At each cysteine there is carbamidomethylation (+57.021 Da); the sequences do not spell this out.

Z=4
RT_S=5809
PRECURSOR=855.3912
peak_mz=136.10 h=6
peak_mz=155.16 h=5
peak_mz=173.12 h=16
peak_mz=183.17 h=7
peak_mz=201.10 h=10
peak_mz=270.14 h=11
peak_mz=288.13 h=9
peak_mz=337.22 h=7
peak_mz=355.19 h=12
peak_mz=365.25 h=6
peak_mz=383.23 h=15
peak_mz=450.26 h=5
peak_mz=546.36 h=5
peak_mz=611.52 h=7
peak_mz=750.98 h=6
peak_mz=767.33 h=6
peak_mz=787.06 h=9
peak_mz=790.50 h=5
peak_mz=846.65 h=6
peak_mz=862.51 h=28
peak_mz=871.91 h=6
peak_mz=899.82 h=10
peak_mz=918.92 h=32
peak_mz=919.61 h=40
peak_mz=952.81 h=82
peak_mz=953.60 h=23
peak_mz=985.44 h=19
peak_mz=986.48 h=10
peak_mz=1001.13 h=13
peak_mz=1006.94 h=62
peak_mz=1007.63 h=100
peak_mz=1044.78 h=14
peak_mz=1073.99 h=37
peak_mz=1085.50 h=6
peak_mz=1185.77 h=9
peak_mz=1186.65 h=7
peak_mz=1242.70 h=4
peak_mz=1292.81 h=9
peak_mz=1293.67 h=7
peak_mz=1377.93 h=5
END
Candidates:
* EASIYTGITLSEYFRDMGYHVSMMADSTSR	0.90
Molecular formula: C147H224N38O50S3
Species: Mus musculus
Matched peaks: 450.26 [y4+], 767.33 [y7+], 985.44 [y9+], 611.52 [y11++], 787.06 [y14++], 1185.77 [y20++], 1292.81 [y22++], 862.51 [y22+++], 899.82 [y23+++], 1377.93 [y24++], 918.92 [y24+++], 952.81 [y25+++], 1006.94 [y26+++], 1044.78 [y27+++], 1073.99 [y28+++], 201.10 [b2+], 288.13 [b3+], 183.17 [b2-H2O+], 270.14 [b3-H2O+], 383.23 [b4-H2O+], 546.36 [b5-H2O+], 173.12 [a2+], 1001.13 [y26-H2O+++ or y26-NH3+++], 136.10 [imm Y], 986.48 [y9+ iso1]

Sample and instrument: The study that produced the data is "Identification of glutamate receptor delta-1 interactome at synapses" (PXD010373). The sample derives from Mus musculus. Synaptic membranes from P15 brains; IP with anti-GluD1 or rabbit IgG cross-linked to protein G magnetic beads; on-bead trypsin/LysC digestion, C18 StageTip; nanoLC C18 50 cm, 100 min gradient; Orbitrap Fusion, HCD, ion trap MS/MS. The sample: strain: Swiss; material: brain synaptic membrane fraction; time: postnatal day 15; extract: immunoprecipitation, on-bead tryptic digest. Enzymatic digestion was performed using trypsin. Instrument used: Orbitrap Fusion Lumos. Fragmentation used: HCD. Expect fragment mass errors of up to 0.5 m/z.